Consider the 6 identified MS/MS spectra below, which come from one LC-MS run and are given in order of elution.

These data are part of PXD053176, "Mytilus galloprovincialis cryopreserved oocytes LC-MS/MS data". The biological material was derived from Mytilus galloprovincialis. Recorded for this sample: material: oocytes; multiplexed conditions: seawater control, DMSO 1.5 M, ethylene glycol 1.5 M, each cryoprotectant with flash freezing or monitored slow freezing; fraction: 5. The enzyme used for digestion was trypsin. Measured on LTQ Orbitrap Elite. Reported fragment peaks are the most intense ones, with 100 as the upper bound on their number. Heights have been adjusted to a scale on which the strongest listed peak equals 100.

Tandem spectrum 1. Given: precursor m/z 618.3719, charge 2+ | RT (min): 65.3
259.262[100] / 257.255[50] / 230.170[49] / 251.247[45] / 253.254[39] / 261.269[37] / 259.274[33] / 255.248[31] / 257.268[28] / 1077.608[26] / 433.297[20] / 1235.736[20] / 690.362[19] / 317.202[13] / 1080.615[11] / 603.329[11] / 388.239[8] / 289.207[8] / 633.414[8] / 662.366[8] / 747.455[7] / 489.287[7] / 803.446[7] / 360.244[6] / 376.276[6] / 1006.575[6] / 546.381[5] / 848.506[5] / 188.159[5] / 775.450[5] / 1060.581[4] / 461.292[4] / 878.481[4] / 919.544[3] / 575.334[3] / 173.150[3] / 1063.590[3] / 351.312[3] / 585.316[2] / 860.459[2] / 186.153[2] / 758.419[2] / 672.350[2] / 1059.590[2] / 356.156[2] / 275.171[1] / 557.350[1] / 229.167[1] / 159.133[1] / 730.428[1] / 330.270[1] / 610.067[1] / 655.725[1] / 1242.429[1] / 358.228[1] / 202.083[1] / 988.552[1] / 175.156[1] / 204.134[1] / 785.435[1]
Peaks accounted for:
376.28  y1+ +K(tmt)
433.30  y2+ +G
546.38  y3+ +I
633.41  y4+ +S
747.46  y5+ +N
848.51  y6+ +T
919.54  y7+ +A
317.20  b1+ +(tmt)-S
388.24  b2+ +A
489.29  b3+ +T
603.33  b4+ +N
690.36  b5+ +S
803.45  b6+ +I
730.43  y5-NH3+
585.32  b4-H2O+
672.35  b5-H2O+
785.44  b6-H2O+
289.21  a1+
360.24  a2+
461.29  a3+
575.33  a4+
662.37  a5+
775.45  a6+
1235.74  prec+
230.17  cleaved tag
Matches:
#1 (tmt)-SATNSIGK(tmt) 0.99

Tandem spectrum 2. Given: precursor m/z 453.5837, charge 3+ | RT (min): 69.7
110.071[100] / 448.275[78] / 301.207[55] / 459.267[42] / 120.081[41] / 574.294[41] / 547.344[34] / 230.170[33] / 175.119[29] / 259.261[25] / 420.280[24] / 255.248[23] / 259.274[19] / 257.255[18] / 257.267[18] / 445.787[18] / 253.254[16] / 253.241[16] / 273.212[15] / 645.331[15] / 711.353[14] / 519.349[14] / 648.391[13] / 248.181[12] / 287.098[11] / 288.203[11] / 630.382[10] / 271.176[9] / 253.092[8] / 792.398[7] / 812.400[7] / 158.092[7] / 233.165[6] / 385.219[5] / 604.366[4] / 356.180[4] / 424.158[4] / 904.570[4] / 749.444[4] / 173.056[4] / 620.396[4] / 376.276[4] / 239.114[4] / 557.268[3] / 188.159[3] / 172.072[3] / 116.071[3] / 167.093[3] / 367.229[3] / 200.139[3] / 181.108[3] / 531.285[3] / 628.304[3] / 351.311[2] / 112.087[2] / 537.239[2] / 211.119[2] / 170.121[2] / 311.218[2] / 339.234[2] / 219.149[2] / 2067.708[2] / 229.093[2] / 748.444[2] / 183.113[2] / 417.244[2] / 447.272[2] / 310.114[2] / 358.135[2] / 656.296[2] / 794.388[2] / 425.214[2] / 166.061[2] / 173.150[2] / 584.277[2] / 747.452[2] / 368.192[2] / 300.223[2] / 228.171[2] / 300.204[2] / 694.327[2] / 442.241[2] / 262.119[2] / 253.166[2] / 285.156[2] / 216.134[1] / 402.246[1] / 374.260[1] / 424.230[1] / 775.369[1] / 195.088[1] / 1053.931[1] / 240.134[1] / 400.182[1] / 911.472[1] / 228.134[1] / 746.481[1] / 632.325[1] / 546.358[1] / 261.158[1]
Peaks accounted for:
175.12  y1+ +R
288.20  y2+ +L
402.25  y3+ +N
459.27  y4+ +G
574.29  y5+ +D
711.35  y6+ +H
356.18  y6++
812.40  y7+ +T
911.47  y8+ +V
301.21  b1+ +(tmt)-A
448.28  b2+ +F
547.34  b3+ +V
648.39  b4+ +T
158.09  y1-NH3+
271.18  y2-NH3+
385.22  y3-NH3+
442.24  y4-NH3+
557.27  y5-NH3+
694.33  y6-NH3+
794.39  y7-H2O+
630.38  b4-H2O+
273.21  a1+
420.28  a2+
519.35  a3+
620.40  a4+
172.07  GN internal
173.06  DG internal
200.14  NL-CO internal
211.12  TH-CO internal
228.13  NL internal
239.11  TH internal
253.09  HD internal
285.16  GNL internal
287.10  DGN internal
310.11  HDG internal
400.18  DGNL internal
424.16  HDGN internal
110.07  imm(H)
112.09  imm(R-NH3)
120.08  imm(F)
230.17  cleaved tag
Matches:
#1 (tmt)-AFVTHDGNLR 0.99

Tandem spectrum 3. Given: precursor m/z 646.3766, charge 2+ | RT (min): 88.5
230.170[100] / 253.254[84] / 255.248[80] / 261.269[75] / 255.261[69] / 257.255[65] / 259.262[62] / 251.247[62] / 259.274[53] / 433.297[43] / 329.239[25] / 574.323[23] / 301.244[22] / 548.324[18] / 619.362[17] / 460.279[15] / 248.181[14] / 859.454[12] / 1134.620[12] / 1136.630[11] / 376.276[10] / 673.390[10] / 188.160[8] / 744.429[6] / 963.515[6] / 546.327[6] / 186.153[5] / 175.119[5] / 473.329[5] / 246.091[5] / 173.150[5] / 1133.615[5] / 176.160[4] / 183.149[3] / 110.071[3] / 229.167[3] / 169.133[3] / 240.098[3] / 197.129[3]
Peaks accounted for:
376.28  y1+ +K(tmt)
433.30  y2+ +G
548.32  y3+ +N(deam)
619.36  y4+ +A
963.52  y7+ +MNV
329.24  b1+ +(tmt)-V
460.28  b2+ +M
574.32  b3+ +N
673.39  b4+ +V
744.43  b5+ +A
859.45  b6+ +N(deam)
301.24  a1+
546.33  a3+
230.17  cleaved tag
Matches:
#1 (tmt)-VMNVAN(deam)GK(tmt) 0.99

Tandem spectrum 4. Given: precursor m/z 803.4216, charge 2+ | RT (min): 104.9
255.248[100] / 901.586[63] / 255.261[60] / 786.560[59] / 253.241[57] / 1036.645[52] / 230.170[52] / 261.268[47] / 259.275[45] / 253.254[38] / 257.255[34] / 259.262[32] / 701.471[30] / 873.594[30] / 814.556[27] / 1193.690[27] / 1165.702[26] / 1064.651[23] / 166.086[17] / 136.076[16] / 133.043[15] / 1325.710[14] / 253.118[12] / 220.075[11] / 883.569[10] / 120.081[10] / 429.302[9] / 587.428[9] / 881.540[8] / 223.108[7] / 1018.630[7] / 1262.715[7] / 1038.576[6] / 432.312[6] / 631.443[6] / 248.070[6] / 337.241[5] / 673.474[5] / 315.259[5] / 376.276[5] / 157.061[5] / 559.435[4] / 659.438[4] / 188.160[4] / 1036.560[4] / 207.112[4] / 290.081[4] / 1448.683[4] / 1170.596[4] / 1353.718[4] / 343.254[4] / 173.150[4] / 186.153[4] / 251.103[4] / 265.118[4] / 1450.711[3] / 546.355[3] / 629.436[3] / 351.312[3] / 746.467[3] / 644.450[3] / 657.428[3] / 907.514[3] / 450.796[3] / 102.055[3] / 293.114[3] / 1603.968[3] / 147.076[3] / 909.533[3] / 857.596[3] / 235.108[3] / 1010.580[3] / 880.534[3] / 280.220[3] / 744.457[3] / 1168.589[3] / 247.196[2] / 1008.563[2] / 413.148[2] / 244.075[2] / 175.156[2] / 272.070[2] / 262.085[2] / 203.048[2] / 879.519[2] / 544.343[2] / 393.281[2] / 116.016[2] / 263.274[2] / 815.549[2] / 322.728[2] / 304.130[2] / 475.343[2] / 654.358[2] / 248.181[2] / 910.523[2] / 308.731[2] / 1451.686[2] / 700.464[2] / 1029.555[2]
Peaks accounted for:
166.09  y1+ +F
253.12  y2+ +S
413.15  y3+ +C(cam)
587.43  b1+ +(tmt)-K(tmt)
644.45  b2+ +G
701.47  b3+ +G
814.56  b4+ +I
901.59  b5+ +S
1064.65  b6+ +Y
1193.69  b7+ +E
1353.72  b8+ +C(cam)
235.11  y2-H2O+
883.57  b5-H2O+
559.44  a1+
673.47  a3+
786.56  a4+
873.59  a5+
1165.70  a7+
102.06  imm(E)
120.08  imm(F)
133.04  imm(C(cam))
136.08  imm(Y)
230.17  cleaved tag
Matches:
#1 (tmt)-K(tmt)GGISYEC(cam)SF 0.99

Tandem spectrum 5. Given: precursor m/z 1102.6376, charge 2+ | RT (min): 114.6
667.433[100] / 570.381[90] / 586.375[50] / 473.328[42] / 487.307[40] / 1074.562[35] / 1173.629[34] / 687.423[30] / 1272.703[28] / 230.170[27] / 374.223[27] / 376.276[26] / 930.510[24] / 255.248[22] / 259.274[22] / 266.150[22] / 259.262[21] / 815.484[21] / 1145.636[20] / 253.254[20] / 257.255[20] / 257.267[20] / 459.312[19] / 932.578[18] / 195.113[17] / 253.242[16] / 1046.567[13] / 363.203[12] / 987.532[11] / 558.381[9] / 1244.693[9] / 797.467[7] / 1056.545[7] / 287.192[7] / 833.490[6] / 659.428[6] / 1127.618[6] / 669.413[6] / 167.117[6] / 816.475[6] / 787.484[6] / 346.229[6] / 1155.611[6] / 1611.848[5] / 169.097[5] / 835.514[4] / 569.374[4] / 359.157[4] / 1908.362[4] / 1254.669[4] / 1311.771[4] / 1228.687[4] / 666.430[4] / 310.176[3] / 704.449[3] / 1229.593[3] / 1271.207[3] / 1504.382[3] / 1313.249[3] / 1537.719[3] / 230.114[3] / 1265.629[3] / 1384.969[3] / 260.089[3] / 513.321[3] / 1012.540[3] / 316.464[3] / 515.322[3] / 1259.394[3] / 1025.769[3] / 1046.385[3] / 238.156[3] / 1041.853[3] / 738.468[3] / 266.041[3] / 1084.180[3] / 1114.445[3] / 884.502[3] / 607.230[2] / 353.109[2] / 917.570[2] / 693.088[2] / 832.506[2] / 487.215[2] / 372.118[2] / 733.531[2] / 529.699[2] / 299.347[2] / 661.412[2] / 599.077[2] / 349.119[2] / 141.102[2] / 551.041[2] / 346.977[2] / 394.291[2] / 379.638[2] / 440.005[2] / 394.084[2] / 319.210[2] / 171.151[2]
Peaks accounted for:
376.28  y1+ +K(tmt)
473.33  y2+ +P
570.38  y3+ +P
667.43  y4+ +P
738.47  y5+ +A
932.58  y7+ +PP
287.19  b1+ +(tmt)-G
374.22  b2+ +S
487.31  b3+ +I
586.38  b4+ +V
687.42  b5+ +T
815.48  b6+ +Q
930.51  b7+ +N(deam)
987.53  b8+ +G
1074.56  b9+ +S
1173.63  b10+ +V
1272.70  b11+ +V
669.41  b5-H2O+
797.47  b6-H2O+
1056.55  b9-H2O+
1155.61  b10-H2O+
346.23  a2+
459.31  a3+
558.38  a4+
659.43  a5+
787.48  a6+
1046.57  a9+
1145.64  a10+
141.10  PA-CO internal
167.12  PP-CO internal
169.10  PA internal
195.11  PP internal
230.11  TQ internal
260.09  N(deam)GS internal
266.15  PPA internal
359.16  N(deam)GSV internal
363.20  PPAP internal
230.17  cleaved tag
Matches:
#1 (tmt)-GSIVTQN(deam)GSVVPPAPPPK(tmt) 0.99

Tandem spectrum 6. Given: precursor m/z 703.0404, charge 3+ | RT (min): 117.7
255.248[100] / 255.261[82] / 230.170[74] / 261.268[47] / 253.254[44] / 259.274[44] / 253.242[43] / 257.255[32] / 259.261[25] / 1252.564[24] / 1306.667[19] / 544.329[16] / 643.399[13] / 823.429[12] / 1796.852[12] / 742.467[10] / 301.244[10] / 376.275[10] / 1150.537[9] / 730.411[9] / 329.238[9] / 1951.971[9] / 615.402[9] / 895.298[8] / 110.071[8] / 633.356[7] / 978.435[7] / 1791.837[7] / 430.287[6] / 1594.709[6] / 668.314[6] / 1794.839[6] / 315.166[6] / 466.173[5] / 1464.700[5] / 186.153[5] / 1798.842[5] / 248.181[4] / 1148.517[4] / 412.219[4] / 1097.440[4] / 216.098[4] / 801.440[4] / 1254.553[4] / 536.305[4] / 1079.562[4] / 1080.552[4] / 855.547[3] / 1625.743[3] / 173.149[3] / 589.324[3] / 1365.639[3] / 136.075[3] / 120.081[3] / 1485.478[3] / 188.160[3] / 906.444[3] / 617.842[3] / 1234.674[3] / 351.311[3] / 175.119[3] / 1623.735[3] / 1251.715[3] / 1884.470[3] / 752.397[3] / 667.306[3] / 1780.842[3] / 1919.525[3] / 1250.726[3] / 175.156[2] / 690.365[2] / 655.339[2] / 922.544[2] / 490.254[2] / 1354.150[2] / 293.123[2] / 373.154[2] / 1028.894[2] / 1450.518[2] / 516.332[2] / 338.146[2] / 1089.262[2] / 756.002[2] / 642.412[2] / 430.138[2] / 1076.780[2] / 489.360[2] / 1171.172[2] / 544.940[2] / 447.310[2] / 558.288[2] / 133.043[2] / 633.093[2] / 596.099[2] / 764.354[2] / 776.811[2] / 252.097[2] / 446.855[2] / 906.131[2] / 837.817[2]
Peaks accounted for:
376.28  y1+ +K(tmt)
536.31  y2+ +C(cam)
633.36  y3+ +P
730.41  y4+ +P
801.44  y5+ +A
1252.56  y9+
1365.64  y10+ +I
1464.70  y11+ +V
329.24  b1+ +(tmt)-V
430.29  b2+ +T
544.33  b3+ +N
643.40  b4+ +V
742.47  b5+ +V
855.55  b6+ +I
1306.67  b10+
301.24  a1+
516.33  a3+
615.40  a4+
133.04  imm(C(cam))
230.17  cleaved tag
Matches:
#1 (tmt)-VTNVVIPGC(cam)DAPPC(cam)K(tmt) with a sodium ion in place of a proton (+21.982 Da) (unlocalised) 0.90